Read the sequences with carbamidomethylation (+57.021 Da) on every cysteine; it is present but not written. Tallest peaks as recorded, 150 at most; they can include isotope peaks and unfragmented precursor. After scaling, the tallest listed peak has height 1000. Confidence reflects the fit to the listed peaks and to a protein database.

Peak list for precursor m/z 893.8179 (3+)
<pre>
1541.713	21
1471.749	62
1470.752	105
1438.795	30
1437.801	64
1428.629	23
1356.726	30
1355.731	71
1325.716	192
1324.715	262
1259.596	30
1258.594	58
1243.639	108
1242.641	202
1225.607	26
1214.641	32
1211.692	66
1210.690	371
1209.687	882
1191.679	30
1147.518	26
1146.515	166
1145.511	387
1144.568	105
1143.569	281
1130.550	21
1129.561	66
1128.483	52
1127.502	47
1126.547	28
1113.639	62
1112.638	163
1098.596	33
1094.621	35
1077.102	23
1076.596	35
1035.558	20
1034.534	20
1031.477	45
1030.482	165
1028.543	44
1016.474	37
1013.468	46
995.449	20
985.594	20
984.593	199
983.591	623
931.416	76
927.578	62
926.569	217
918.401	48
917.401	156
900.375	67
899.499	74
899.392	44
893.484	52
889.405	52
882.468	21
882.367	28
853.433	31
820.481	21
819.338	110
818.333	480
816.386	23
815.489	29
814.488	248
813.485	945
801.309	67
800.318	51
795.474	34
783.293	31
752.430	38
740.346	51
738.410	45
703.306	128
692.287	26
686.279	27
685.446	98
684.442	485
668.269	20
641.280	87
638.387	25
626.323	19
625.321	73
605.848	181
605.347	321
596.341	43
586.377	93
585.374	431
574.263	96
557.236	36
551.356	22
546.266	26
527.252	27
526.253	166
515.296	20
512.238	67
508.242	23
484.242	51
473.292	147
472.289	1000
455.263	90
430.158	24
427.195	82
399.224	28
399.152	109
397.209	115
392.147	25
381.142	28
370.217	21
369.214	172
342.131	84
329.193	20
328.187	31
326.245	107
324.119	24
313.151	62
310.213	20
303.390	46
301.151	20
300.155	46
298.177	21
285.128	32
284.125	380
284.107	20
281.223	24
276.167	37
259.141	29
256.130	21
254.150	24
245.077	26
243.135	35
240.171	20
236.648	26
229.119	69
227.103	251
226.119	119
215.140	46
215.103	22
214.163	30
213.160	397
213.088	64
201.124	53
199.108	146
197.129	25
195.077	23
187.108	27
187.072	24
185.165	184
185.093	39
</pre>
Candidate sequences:
1. VIIPQSNFEDVIDPEGIEVIPVTR | 0.99
Mods: none; Molecular formula: C121H195N29O39; Calculated mass: 2678.4167 Da; Error: +5.7 ppm; Intensity explained: 77%; Cleavages seen: 19 of 23; Precursor neutral mass: 2678.432 Da
Annotation:
m/z 185.093: internal DP-CO
m/z 185.165: a2
m/z 187.072: internal EG
m/z 187.108: internal DV-CO
m/z 197.129: internal PV
m/z 199.108: internal PE-CO
m/z 201.124: internal VT
m/z 213.088: internal DP
m/z 213.160: b2
m/z 214.163: b2 13C
m/z 215.103: internal DV
m/z 215.140: internal IE-CO
m/z 226.119: internal PQ
m/z 227.103: internal PE
m/z 229.119: internal ID
m/z 236.648: y4++
m/z 243.135: internal IE
m/z 245.077: internal ED
m/z 259.141: y2-NH3
m/z 276.167: y2
m/z 284.125: internal PEG
m/z 285.128: internal PEG 13C
m/z 298.177: internal PVT
m/z 300.155: internal EGI
m/z 310.213: internal VIP
m/z 313.151: internal PQS
m/z 324.119: internal DPE-H2O
m/z 326.245: b3
m/z 328.187: internal DVI
m/z 342.131: internal DPE
m/z 392.147: internal FED
m/z 397.209: internal PEGI
m/z 399.152: internal DPEG
m/z 399.224: internal GIEV
m/z 427.195: internal PQSN
m/z 455.263: y4-NH3
m/z 472.289: y4
m/z 473.292: y4 13C
m/z 526.253: internal PEGIE
m/z 527.252: internal PEGIE 13C
m/z 551.356: b5
m/z 574.263: internal PQSNF
m/z 585.374: y5
m/z 586.377: y5 13C
m/z 596.341: y11-H2O++
m/z 605.347: y11++
m/z 605.848: y11++ 13C
m/z 625.321: internal PEGIEV
m/z 626.323: internal PEGIEV 13C
m/z 638.387: b6
m/z 684.442: y6
m/z 685.446: y6 13C
m/z 703.306: internal PQSNFE
m/z 752.430: b7
m/z 795.474: y7-H2O
m/z 813.485: y7
m/z 814.488: y7 13C
m/z 815.489: y7 13C2
m/z 882.468: b8-NH3
m/z 899.499: b8
m/z 926.569: y8
m/z 927.578: y8 13C
m/z 983.591: y9
m/z 984.593: y9 13C
m/z 985.594: y9 13C2
m/z 1028.543: b9
m/z 1094.621: y10-H2O
m/z 1112.638: y10
m/z 1113.639: y10 13C
m/z 1126.547: b10-NH3
m/z 1143.569: b10
m/z 1144.568: b10 13C
m/z 1191.679: y11-H2O
m/z 1209.687: y11
m/z 1210.690: y11 13C
m/z 1211.692: y11 13C2
m/z 1214.641: a11
m/z 1225.607: b11-NH3
m/z 1242.641: b11
m/z 1243.639: b11 13C
m/z 1324.715: y12
m/z 1325.716: y12 13C
m/z 1355.731: b12
m/z 1356.726: b12 13C
m/z 1437.801: y13
m/z 1438.795: y13 13C
m/z 1470.752: b13
m/z 1471.749: b13 13C

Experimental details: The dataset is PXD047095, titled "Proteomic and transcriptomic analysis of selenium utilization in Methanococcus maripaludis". Sample from Methanococcus maripaludis. Protein digestion was performed with trypsin. Acquired on Q Exactive with HCD.